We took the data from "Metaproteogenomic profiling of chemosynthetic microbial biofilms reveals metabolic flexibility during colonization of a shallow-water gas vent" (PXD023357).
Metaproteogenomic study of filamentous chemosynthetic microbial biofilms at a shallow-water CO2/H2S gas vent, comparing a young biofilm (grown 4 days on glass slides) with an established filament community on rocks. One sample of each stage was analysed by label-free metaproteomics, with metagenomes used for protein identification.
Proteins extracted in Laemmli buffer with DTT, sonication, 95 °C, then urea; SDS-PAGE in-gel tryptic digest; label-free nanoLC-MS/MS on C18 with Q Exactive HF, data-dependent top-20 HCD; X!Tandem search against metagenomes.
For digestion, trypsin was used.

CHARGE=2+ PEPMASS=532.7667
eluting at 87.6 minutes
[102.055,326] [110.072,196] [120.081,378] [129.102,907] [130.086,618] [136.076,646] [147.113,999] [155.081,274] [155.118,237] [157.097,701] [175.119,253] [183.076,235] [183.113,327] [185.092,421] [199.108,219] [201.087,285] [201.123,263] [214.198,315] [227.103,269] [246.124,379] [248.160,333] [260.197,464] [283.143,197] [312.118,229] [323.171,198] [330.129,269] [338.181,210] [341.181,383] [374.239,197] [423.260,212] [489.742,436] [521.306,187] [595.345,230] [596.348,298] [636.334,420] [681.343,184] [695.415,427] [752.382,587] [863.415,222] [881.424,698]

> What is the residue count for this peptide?
The peptide has 9 residues.

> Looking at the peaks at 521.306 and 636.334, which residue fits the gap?
The gap is 115.028, which matches aspartate (D), residue mass 115.027.

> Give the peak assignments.
147.113 [y1] | 260.197 [y2] | 374.239 [y3] | 521.306 [y4] | 636.334 [y5] | 201.087 [b2] | 330.129 [b3] | 129.102 [y1-H2O] | 130.086 [y1-NH3] | 183.076 [b2-H2O] | 312.118 [b3-H2O] | 102.055 [a1] | 120.081 [imm F]

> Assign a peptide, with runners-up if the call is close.
1) EAEVDFNLK [99%]

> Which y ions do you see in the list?
y1, y2, y3, y4 and y5.

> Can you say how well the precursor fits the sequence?
+0.2 ppm, based on a calculated m/z of 532.7666.